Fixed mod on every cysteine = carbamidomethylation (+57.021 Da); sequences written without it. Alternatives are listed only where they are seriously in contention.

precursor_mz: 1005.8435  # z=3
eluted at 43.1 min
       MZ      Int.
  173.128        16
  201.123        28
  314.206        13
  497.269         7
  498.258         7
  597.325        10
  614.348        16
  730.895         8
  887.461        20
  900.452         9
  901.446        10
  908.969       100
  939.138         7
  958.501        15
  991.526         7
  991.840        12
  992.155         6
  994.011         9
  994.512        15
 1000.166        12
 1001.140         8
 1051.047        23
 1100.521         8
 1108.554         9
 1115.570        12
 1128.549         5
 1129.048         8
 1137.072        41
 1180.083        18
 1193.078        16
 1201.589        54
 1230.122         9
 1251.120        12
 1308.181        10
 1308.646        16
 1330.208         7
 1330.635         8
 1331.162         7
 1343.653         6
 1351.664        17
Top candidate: SLLSNVEGDNAVPMQHNNRPTQPLK[+43.0058]GR - possible
Precursor neutral mass: 3014.509 Da
Assignments: 730.90 is y12++ | 908.97 is y15++ +PMQ | 958.50 is y16++ +V | 994.01 is y17++ +A | 1051.05 is y18++ +N | 1108.55 is y19++ +D | 1137.07 is y20++ +G | 1201.59 is y21++ +E | 1251.12 is y22++ +V | 1351.66 is y24++ +SN | 901.45 is y24+++ | 939.14 is y25+++ +L | 201.12 is b2 +SL | 314.21 is b3 +L | 614.35 is b6 +SNV | 1100.52 is b11 | 900.45 is y15-NH3++ | 1128.55 is y20-NH3++ | 497.27 is b5-H2O | 498.26 is b5-NH3 | 597.33 is b6-NH3 | 1129.05 is b21-H2O++ | 1193.08 is b22-H2O++ | 173.13 is a2 | 1000.17 is parent-NH3+++ | 994.51 is y17++ iso1

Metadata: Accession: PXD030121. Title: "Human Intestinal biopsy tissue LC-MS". The material is from Homo sapiens. Sample conditions: material: colon biopsy tissue; clinical group: severe ulcerative colitis; treatment: none (no infliximab history). Protease: trypsin. Which instrument and fragmentation? Orbitrap Exploris 480 and HCD.